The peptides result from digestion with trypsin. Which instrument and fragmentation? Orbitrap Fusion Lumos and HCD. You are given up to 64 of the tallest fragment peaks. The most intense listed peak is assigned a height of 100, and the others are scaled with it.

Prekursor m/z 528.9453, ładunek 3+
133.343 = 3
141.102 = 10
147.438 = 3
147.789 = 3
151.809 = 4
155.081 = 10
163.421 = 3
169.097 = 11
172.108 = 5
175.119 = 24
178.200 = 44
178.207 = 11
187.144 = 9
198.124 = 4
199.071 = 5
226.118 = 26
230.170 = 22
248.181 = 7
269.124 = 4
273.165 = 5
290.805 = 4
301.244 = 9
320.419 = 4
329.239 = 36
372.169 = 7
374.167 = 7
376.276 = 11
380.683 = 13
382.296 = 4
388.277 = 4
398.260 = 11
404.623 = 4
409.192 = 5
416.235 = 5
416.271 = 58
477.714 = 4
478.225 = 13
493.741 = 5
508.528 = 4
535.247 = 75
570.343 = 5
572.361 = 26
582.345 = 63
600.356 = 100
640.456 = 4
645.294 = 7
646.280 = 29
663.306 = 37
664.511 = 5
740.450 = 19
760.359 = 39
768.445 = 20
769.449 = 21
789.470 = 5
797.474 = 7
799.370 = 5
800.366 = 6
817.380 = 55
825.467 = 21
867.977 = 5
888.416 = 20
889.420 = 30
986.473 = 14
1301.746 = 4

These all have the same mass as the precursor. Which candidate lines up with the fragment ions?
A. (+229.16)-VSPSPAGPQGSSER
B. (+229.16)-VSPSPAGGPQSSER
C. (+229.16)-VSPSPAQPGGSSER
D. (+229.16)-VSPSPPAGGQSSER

A, which is (+229.16)-VSPSPAGPQGSSER. Series b and y, matched ions: 14 for A, 12 for B, 10 for C and 7 for D.

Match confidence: near certain
Fragment assignments:
ion	m/z
PA-CO internal	141.102
GP internal	155.081
PA internal	169.097
y1	175.119
PQ-CO internal	198.124
PQ internal	226.118
tag ion	230.170
a1	301.244
b1	329.239
y7-NH3 2+	372.169
y3-NH3	374.167
y7 2+	380.683
a2	388.277
b2-H2O	398.260
y8 2+	409.192
b2	416.271
y4	478.225
y5	535.247
a4	572.361
b4-H2O	582.345
b4	600.356
y6-H2O	645.294
y6-NH3	646.280
y6	663.306
a6	740.450
y7	760.359
b6	768.445
a7	797.474
y8-H2O	799.370
y8	817.380
b7	825.467
y9	888.416